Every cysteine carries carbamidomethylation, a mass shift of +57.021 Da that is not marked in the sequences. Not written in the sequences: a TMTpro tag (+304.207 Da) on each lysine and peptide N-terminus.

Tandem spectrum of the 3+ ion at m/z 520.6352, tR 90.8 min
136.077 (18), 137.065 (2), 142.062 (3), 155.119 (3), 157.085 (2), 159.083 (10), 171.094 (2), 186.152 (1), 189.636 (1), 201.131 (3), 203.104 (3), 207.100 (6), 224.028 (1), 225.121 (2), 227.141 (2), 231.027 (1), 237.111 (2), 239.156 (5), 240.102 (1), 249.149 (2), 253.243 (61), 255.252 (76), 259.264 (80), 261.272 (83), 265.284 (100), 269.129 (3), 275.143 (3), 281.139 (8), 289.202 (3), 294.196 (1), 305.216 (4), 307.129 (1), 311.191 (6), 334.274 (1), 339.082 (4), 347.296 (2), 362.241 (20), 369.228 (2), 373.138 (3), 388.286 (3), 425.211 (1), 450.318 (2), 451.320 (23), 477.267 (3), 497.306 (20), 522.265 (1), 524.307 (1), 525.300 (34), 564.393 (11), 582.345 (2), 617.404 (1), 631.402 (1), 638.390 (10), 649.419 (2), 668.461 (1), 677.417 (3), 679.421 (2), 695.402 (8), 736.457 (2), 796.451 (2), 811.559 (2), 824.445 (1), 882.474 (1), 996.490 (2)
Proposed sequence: GYIGEGDIK, probability 99%
Molecular formula: C58[13C]14H116N12[15N]4O21; Explained intensity: 23%; Neutral mass: 1558.884 Da; Order not shown by the fragments: none
Ion assignments: 451.32 is y1 | 564.39 is y2 | 679.42 is y3 | 736.46 is y4 | 362.24 is b1 | 525.30 is b2 | 638.39 is b3 | 695.40 is b4 | 824.45 is b5 | 996.49 is b7 | 497.31 is a2 | 796.45 is a5 | 136.08 is immonium Y | 305.22 is whole tag

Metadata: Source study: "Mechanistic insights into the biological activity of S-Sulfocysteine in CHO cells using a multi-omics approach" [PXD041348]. The sample was prepared from Cricetulus griseus. Conditions of this sample: run type: fraction series; strain: CHO-K1 GS; material: cells; extract: tryptic peptides, high pH reversed-phase fraction; fraction: fraction 2. The enzyme used for digestion was trypsin. Acquired on timsTOF Pro.